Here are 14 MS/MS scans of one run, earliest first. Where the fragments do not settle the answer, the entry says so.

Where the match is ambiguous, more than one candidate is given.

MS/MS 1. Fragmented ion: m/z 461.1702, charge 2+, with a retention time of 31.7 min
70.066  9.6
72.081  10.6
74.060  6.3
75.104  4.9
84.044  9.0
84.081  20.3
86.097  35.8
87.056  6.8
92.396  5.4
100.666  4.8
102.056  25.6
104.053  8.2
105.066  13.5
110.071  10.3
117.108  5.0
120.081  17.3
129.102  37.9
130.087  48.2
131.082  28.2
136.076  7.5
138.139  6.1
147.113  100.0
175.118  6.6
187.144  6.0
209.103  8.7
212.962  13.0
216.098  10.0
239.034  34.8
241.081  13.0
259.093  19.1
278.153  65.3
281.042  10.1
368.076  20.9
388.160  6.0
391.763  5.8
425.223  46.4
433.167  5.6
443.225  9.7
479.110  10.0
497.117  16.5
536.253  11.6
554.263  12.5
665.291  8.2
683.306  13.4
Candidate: SC[+47.9847]EEFMK (very likely, 90%)
Calculated monoisotopic mass: 920.3256 Da | Cleavages seen: 5 of 6 | Order not fixed by the main ion series: S1-C2
Identified fragments: 84.04: E-H2O immonium, 84.08: K-NH3 immonium, 102.06: E immonium, 104.05: M immonium, 120.08: F immonium, 129.10: y1-H2O+, 130.09: y1-NH3+, 147.11: y1+, 239.03: b2+, 241.08: int EE-H2O, 259.09: int EE, 278.15: y2+, 281.04: int C[+47.9847]E, 368.08: b3+, 425.22: y3+, 479.11: b4-H2O+, 497.12: b4+, 536.25: y4-H2O+, 554.26: y4+, 665.29: y5-H2O+, 683.31: y5+

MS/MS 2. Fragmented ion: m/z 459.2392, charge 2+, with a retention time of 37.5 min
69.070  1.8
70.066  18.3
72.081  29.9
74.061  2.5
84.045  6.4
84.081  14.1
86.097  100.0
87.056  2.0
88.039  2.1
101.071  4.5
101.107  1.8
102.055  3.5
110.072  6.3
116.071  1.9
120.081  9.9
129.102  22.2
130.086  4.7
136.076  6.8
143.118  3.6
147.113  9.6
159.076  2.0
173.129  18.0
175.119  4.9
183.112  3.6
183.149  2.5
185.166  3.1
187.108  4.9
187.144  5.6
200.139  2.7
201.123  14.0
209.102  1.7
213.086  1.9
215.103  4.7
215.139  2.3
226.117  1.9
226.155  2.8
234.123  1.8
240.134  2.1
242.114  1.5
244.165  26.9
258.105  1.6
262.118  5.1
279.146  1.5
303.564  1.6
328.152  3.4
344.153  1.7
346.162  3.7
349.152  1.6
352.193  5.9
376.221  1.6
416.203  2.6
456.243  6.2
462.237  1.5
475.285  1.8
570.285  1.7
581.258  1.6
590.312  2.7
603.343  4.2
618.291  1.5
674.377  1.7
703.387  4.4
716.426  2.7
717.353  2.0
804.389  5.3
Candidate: ISFNPDPK (near certain, 99%)
Calculated monoisotopic mass: 916.4654 Da | Cleavages seen: 6 of 7 | Order not fixed by the main ion series: P5-D6
Identified fragments: 70.07: P immonium, 84.08: K-NH3 immonium, 86.10: L/I immonium, 87.06: N immonium, 88.04: D immonium, 101.11: K immonium, 120.08: F immonium, 129.10: y1-H2O+, 130.09: y1-NH3+, 147.11: y1+, 173.13: a2+, 183.11: b2-H2O+, 201.12: b2+, 213.09: int PD, 226.16: y2-H2O+, 234.12: int FN-CO, 244.17: y2+, 262.12: int FN, 349.15: int SFN, 456.24: y4+, 462.24: b4+, 570.29: y5+, 717.35: y6+, 804.39: y7+

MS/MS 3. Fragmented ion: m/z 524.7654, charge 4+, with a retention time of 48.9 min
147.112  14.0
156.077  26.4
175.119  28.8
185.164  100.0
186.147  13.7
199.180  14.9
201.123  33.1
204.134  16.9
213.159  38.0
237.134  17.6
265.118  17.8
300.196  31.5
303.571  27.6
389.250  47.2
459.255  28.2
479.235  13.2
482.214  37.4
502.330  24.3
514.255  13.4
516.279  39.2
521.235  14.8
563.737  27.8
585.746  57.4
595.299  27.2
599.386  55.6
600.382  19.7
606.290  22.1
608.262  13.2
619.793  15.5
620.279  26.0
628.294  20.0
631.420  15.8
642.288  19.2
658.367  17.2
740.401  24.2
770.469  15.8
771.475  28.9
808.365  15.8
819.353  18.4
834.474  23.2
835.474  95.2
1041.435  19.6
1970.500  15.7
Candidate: YTC[+71.0371]HVQHEGLQEPLTLR selected as M+1 (very likely, 90%)
Calculated monoisotopic mass: 2094.0317 Da | Cleavages seen: 7 of 16 | Order not fixed by the main ion series: Y1-T2, C3-G9, Q11-E12, T15-L16
Identified fragments: 175.12: y1+, 265.12: b2+, 300.20: y5++, 389.25: y3+, 502.33: y4+, 563.74: b9++, 599.39: y5+, 620.28: b10++

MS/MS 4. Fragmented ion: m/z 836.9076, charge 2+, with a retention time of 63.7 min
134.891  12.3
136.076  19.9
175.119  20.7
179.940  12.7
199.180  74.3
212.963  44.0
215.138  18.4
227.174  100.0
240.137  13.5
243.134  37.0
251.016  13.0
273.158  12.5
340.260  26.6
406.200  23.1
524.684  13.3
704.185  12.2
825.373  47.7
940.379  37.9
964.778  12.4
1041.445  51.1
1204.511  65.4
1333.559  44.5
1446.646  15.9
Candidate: LLLEYTDTNYE[+14.0157]ER (toss-up, 45%) or LLLEYTDTNYEE[+14.0157]R (toss-up, 45%)
Identified fragments, taking the likeliest candidate: 136.08: Y immonium, 175.12: y1+, 199.18: a2+, 215.14: int LE-CO, 227.17: b2+, 243.13: int LE, 340.26: b3+, 406.20: int LEY, 825.37: y6+, 1041.45: y8+, 1204.51: y9+, 1333.56: y10+, 1446.65: y11+

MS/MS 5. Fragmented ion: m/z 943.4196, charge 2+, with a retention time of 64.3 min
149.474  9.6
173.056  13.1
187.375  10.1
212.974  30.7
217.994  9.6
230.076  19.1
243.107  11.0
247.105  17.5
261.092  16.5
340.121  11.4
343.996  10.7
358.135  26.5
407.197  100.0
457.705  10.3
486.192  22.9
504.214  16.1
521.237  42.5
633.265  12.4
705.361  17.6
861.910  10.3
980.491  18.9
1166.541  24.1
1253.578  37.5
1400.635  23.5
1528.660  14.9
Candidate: DGGQQFSGEFQALNPM[+31.9898]K (very likely, 90%)
Calculated monoisotopic mass: 1884.8312 Da | Cleavages seen: 10 of 16 | Order not fixed by the main ion series: D1-G2, G8-E9, F10-Q11, A12-L13, P15-K17
Identified fragments: 173.06: b2+, 230.08: b3+, 243.11: int GGQ, 261.09: int PM[+31.9898], 340.12: b4-H2O+, 358.14: b4+, 407.20: y3+, 486.19: b5+, 504.21: y4-NH3+, 521.24: y4+, 633.27: b6+, 705.36: y6+, 980.49: y8+, 1166.54: y10+, 1253.58: y11+, 1400.64: y12+

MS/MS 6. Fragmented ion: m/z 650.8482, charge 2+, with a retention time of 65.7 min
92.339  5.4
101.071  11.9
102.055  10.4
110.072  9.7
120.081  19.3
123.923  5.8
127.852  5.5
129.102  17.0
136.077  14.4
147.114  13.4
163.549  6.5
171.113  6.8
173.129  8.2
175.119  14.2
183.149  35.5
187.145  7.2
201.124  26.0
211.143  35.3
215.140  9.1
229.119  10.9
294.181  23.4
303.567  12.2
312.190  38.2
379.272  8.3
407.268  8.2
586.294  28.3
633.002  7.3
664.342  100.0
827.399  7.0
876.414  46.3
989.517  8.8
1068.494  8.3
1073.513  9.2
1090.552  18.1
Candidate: PLTLPDPGTFSR (very likely, 90%)
Calculated monoisotopic mass: 1299.6823 Da | Cleavages seen: 5 of 11 | Order not fixed by the main ion series: P1-L2, P5-D6, P7-S11
Identified fragments: 120.08: F immonium, 175.12: y1+, 183.15: a2+, 187.15: int LT-CO, 211.14: b2+, 215.14: int LT, 294.18: b3-H2O+, 312.19: b3+, 407.27: b4-H2O+, 664.34: y6+, 876.41: y8+, 989.52: y9+, 1073.51: y10-NH3+, 1090.55: y10+

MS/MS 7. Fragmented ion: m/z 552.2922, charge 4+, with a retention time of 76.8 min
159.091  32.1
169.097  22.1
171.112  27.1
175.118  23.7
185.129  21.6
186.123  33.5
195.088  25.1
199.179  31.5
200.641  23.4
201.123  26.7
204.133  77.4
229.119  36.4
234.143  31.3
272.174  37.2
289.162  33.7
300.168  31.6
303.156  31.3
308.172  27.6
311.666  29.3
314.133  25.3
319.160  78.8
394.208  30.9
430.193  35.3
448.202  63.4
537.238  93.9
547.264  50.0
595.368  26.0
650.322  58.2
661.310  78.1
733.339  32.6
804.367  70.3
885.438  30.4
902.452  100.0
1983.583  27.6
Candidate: GHLDNISNNLLIGAINVEN[+0.9840]GK (near certain, 99%)
Calculated monoisotopic mass: 2205.1390 Da | Cleavages seen: 10 of 20 | Order not fixed by the main ion series: G1-H2, D4-N5, S7-I12, G13-I15, G20-K21
Identified fragments: 171.11: int IG, 185.13: int AI, 186.12: y2-H2O+, 195.09: b2+, 201.12: int IS, 204.13: y2+, 229.12: int LD, 308.17: b3+, 319.16: y3+, 430.19: y4-H2O+, 448.20: y4+, 537.24: b5+, 547.26: y5+, 650.32: b6+, 661.31: y6+, 902.45: y9+

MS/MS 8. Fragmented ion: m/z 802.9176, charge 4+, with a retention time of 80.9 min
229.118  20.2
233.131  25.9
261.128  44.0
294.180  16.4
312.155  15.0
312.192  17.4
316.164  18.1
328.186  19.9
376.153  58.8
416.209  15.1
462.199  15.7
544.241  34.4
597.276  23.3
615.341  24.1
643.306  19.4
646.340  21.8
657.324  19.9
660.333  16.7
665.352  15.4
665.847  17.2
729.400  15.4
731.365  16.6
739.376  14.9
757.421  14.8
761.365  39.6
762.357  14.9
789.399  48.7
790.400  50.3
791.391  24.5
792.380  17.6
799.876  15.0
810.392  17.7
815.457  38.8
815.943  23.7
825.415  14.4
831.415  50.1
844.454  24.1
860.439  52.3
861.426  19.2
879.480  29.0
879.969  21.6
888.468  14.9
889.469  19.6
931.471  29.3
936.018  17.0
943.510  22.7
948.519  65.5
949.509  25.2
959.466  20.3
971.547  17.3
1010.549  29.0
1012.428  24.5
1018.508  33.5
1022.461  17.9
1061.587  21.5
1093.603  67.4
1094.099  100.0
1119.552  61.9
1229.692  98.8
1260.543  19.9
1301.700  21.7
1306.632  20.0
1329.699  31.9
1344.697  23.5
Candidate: QGEFVVAM[+15.9949]GSPFALQNTITSGIVSSAQRPAK selected as M+1 (very likely, 90%)
Calculated monoisotopic mass: 3206.6394 Da | Cleavages seen: 11 of 30 | Order not fixed by the main ion series: Q1-F4, M8-S10, P11-F12, N16-I18, T19-V23, S25-K31
Identified fragments: 316.16: int PFA, 462.20: b4+, 544.24: b5-NH3+, 643.31: b6-NH3+, 660.33: b6+, 729.40: y21+++, 731.37: b7+, 757.42: y7+, 815.46: y16++, 844.45: y8+, 879.48: y17++, 936.02: y18++, 971.55: y19++, 1022.46: b10+, 1093.60: y21++, 1094.10: y21++ isotope, 1301.70: y13+

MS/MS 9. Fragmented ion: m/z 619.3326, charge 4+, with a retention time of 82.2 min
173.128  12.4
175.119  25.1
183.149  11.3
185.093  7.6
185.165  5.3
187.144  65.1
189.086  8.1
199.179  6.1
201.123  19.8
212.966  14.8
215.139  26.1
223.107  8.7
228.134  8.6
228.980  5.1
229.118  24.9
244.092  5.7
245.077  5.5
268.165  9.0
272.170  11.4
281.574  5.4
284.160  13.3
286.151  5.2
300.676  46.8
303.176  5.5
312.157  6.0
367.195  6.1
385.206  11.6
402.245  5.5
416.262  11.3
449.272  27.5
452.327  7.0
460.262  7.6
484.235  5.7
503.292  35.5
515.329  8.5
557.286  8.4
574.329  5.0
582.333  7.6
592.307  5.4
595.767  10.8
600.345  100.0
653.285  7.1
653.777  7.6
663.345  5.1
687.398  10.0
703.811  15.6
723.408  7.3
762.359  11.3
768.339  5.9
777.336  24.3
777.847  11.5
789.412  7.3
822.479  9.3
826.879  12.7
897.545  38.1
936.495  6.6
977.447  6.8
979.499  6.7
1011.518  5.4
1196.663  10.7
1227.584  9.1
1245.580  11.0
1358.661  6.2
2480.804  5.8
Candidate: TLSTLSFNLYHPLGSELPSIQR selected as M+1 (very likely, 85%)
Calculated monoisotopic mass: 2472.3013 Da | Cleavages seen: 8 of 21 | Order not fixed by the main ion series: T1-L2, S3-L5, S6-H11, P12-L17
Identified fragments: 173.13: int LS-CO, 175.12: y1+, 185.09: int PS, 187.14: a2+, 189.09: int ST, 201.12: int LS, 215.14: b2+, 228.13: int NL, 268.17: int PLG, 284.16: b3-H2O+, 286.15: y2-NH3+, 300.68: y5++, 303.18: y2+, 385.21: b4-H2O+, 416.26: y3+, 503.29: y4+, 582.33: y5-H2O+, 600.35: y5+, 979.50: y17++, 1196.66: y11+

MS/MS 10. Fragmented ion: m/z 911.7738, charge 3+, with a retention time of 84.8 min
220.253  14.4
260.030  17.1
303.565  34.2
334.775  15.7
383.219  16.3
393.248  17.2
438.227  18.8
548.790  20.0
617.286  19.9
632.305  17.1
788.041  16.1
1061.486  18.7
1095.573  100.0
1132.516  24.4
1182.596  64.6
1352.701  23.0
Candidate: VYFHPMTNAATM[+15.9949]GLSPEDFLTFVK selected as M+1 (very likely, 90%)
Calculated monoisotopic mass: 2731.3026 Da | Cleavages seen: 7 of 23 | Order not fixed by the main ion series: V1-A9, G13-L14, P16-T21, F22-K24
Identified fragments: 393.25: y3+, 617.29: b11++, 1061.49: b9+, 1095.57: y9+, 1132.52: b10+, 1182.60: y10+, 1352.70: y12+

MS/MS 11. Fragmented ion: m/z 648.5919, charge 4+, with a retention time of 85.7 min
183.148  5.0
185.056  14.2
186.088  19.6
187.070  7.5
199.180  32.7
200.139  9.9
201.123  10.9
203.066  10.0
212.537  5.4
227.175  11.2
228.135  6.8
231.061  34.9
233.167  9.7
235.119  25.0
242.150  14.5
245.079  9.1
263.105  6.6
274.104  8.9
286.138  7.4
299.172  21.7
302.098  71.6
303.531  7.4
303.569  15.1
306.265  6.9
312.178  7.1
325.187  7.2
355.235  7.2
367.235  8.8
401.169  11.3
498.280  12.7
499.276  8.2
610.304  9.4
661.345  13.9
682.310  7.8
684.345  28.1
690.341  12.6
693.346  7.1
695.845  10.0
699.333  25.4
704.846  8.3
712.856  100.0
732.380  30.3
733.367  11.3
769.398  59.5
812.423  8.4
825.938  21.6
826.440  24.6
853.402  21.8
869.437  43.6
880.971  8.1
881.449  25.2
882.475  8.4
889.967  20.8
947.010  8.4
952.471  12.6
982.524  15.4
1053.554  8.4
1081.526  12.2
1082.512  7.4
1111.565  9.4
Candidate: DDAVANLIQLIGGAQELHAYSVHR selected as M+1 (near certain, 99%)
Calculated monoisotopic mass: 2589.3299 Da | Cleavages seen: 16 of 23 | Order not fixed by the main ion series: A5-L7, G13-Q15, S21-V22, H23-R24
Identified fragments: 186.09: int AN, 187.07: int DA, 199.18: int LI-CO, 200.14: int NL-CO, 203.07: a2+, 227.18: int LI, 228.14: int NL, 231.06: b2+, 242.15: int IQ, 274.10: a3+, 286.14: int DAV, 299.17: int ANL, 302.10: b3+, 312.18: y2+, 355.24: int LIQ, 401.17: b4+, 498.28: y4+, 661.35: y5+, 682.31: b7-NH3+, 684.35: y12++, 699.33: b7+, 712.86: y13++, 732.38: y6+, 769.40: y14++, 812.42: b8+, 825.94: y15++, 826.44: y15++ isotope, 869.44: y7+, 880.97: y16-H2O++, 881.45: y16-NH3++, 889.97: y16++, 982.52: y8+, 1053.55: b10+, 1111.57: y9+

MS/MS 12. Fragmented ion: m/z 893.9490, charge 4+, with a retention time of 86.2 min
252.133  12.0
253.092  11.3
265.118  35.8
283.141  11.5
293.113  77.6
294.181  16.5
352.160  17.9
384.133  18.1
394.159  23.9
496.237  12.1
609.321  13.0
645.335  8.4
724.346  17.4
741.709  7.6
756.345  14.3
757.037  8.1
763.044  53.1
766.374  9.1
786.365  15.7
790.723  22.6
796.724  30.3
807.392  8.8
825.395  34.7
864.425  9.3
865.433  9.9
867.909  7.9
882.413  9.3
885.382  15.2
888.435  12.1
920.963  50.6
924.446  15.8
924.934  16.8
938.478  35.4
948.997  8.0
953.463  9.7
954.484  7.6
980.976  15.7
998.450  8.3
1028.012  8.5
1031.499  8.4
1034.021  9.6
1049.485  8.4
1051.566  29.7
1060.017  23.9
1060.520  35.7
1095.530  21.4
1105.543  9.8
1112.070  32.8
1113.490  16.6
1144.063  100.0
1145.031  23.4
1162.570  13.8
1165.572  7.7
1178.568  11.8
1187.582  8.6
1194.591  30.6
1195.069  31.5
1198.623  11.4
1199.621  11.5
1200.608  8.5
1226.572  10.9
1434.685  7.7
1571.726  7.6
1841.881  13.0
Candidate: DHMIQSLQSMGFRPVIPQGSYFLITDISDFK selected as M+2 (very likely, 95%)
Calculated monoisotopic mass: 3569.7687 Da | Cleavages seen: 15 of 30 | Order not fixed by the main ion series: D1-H2, I4-L7, S9-R13, P14-V15, P17-S20, I24-T25, S28-D29, F30-K31
Identified fragments: 253.09: b2+, 283.14: int PQG, 294.18: y2+, 384.13: b3+, 496.24: y4+, 609.32: y5+, 724.35: y6+, 766.37: b13++, 807.39: b7-H2O+, 825.40: b7+, 864.43: b15++, 920.96: b16++, 938.48: y8+, 953.46: b8+, 1051.57: y9+, 1105.54: b20++, 1178.57: b21-NH3++, 1198.62: y10+, 1199.62: y10+ isotope

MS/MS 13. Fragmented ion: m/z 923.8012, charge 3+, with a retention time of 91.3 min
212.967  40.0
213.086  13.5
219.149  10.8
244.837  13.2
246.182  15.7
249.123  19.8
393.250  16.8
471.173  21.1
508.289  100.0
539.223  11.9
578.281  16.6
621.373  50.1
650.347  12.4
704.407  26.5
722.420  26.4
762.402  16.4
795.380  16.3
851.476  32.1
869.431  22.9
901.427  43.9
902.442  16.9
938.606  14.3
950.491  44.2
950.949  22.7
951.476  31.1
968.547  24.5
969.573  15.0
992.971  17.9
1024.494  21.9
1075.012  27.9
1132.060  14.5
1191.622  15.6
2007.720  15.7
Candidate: RTIHLTFVPDEEIGGHQGM[+15.9949]ELFVK (likely, 80%) or RTIHLTFVPDEEIGGH[+15.9949]QGMELFVK (long shot, 5%)
Identified fragments, taking the likeliest candidate: 246.18: y2+, 393.25: y3+, 471.17: int PDEE, 621.37: b5+, 704.41: b6-H2O+, 722.42: b6+, 795.38: y14++, 851.48: b7-H2O+, 901.43: y16++, 950.95: y17++, 1024.49: y18++, 1075.01: y19++

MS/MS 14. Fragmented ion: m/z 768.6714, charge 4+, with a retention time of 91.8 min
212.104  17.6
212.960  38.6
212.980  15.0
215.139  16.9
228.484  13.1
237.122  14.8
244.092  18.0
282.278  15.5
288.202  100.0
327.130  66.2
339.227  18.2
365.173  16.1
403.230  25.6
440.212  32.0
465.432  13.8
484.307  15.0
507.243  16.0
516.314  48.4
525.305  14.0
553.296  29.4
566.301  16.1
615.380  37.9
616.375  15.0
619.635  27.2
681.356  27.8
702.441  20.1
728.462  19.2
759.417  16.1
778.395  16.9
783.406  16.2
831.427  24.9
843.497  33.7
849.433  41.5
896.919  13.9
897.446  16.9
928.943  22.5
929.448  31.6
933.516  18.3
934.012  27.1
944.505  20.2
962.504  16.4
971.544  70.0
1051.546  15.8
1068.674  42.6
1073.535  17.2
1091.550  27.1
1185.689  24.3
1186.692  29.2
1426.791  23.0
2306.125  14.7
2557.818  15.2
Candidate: LTYESLAALEIPN[+0.9840]DLLQTIQDLVLDLR selected as M+1 (toss-up, 45%) or LTYESLAALEIPNDLLQTIQDLVLDLR selected as M+2 (long shot, 35%) or LTYESLAALEIPNDLLQ[+0.9840]TIQDLVLDLR selected as M+1 (long shot, 10%)
Identified fragments, taking the likeliest candidate: 215.14: b2+, 244.09: int QD, 288.20: y2+, 403.23: y3+, 507.24: b4+, 516.31: y4+, 615.38: y5+, 728.46: y6+, 778.40: b7+, 831.43: b8-H2O+, 843.50: y7+, 849.43: b8+, 934.01: y16++, 944.51: b9-H2O+, 962.50: b9+, 971.54: y8+, 1073.54: b10-H2O+, 1091.55: b10+, 1185.69: y10+, 1186.69: y10+ isotope

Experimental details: The specimen is from Bos taurus. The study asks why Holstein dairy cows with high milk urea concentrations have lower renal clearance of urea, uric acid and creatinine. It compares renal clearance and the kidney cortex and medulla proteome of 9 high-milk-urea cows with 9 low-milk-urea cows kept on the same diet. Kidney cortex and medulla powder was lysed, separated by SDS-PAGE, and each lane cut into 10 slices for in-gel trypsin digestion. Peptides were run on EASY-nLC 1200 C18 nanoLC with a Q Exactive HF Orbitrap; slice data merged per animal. Experimental condition: strain: German Holstein; material: kidney cortex and medulla; medium: total mixed ration, 15% crude protein. Proteins were subjected to digestion with trypsin. Analysis was carried out on Q Exactive HF.